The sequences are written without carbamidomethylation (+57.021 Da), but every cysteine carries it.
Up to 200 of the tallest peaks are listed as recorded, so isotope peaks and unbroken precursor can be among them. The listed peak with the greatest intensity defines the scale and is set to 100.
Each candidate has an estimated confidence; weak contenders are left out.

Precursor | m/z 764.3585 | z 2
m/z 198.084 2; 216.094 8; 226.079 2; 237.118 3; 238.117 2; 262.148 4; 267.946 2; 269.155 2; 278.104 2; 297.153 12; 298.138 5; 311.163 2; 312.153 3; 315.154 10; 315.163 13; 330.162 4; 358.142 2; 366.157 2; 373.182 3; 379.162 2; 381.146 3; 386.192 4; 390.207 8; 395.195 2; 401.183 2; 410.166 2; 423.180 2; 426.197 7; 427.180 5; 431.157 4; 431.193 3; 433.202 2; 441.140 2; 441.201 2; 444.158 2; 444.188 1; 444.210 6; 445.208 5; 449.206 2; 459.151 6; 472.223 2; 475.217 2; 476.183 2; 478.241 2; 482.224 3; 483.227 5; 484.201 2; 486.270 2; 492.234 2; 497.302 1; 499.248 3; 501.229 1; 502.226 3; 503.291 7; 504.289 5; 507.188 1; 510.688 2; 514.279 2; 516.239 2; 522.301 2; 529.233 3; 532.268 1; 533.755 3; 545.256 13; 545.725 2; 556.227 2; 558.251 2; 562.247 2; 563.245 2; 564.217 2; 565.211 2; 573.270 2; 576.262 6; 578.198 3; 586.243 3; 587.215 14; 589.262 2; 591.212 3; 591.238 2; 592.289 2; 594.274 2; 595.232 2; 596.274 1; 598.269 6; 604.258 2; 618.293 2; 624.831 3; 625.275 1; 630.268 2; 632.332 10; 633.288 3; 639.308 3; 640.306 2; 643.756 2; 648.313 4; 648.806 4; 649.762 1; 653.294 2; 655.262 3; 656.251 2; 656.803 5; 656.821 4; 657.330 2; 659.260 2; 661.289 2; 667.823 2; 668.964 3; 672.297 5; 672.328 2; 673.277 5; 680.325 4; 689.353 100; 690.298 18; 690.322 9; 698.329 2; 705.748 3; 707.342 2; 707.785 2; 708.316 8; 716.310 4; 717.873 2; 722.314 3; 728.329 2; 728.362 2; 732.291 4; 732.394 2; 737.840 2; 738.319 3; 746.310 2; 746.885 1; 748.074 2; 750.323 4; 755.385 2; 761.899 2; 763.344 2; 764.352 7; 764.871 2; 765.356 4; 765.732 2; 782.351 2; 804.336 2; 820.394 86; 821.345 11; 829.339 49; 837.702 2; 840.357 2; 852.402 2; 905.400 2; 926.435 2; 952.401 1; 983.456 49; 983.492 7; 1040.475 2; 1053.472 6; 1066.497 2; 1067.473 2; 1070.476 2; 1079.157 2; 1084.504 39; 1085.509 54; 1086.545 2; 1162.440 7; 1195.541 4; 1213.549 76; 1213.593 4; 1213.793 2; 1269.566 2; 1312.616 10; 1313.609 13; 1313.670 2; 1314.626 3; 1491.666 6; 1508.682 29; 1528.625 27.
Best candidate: NTVETYMGELQSR
Match confidence: 0.99
Molecular formula: C63H102N18O24S
Monoisotopic mass: 1526.7035 Da
Share of listed intensity explained: 51%
Bonds covered: 10 of 12
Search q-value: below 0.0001
From protein: Apolipoprotein E (LOC113059713, H2DFI4)
Fragment ions: 262.148 [y2 +SR], 390.207 [y3 +Q], 503.291 [y4 +L], 632.332 [y5 +E], 689.353 [y6 +G], 820.394 [y7 +M], 983.456 [y8 +Y], 492.234 [y8 2+], 1084.504 [y9 +T], 1213.549 [y10 +E], 1312.616 [y11 +V], 656.803 [y11 2+], 216.094 [b2 +NT], 315.163 [b3 +V], 444.210 [b4 +E], 545.256 [b5 +T], 708.316 [b6 +Y], 373.182 [y3-NH3], 486.270 [y4-NH3], 672.328 [y6-NH3], 483.227 [y8-H2O 2+], 1066.497 [y9-H2O], 1067.473 [y9-NH3], 533.755 [y9-H2O 2+], 1195.541 [y10-H2O], 598.269 [y10-H2O 2+], 698.329 [y12-H2O 2+], 198.084 [b2-H2O], 297.153 [b3-H2O], 298.138 [b3-NH3], 426.197 [b4-H2O], 427.180 [b4-NH3], 821.345 [b7-H2O], 680.325 [a6], 764.352 [parent 2+], 312.153 [int. TVE-H2O], 330.162 [int. TVE], 431.193 [int. MGEL], 1313.609 [y11 M+1]

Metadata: Protease for the digest: trypsin. The mass spectrometer was timsTOF Pro.